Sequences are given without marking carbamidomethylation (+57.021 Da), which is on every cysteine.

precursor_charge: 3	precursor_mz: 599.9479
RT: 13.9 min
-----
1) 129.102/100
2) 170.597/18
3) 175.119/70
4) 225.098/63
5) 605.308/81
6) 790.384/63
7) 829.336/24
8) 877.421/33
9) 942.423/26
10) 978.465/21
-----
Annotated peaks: y1 at 175.12, y5 at 605.31, y7 at 790.38, y8 at 877.42, y9 at 978.47, b2 at 225.10
Peptide call: SHQHTTQTSGQGMLER
Match confidence: 90%
Other candidates: none close
PTMs: none; Monoisotopic mass: 1796.8224 Da; Precursor error: -0.3 ppm; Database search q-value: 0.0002; Neutral mass: 1796.822 Da

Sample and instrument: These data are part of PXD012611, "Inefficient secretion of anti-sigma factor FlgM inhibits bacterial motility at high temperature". This one is from Escherichia coli. The study compares the proteome and transcriptome of Escherichia coli grown at 37°C and at febrile 42°C to explain why motility drops at high temperature. Proteomes were measured by data-independent acquisition, with a project-specific spectral library built from a pooled peptide sample split into high-pH fractions. Sample conditions: run type: fraction series; material: cells; pool: peptides of all growth temperatures (37°C and 42°C); extract: high pH reversed-phase peptide fraction. Proteolysis: trypsin. Measurements were performed with Q Exactive as the instrument.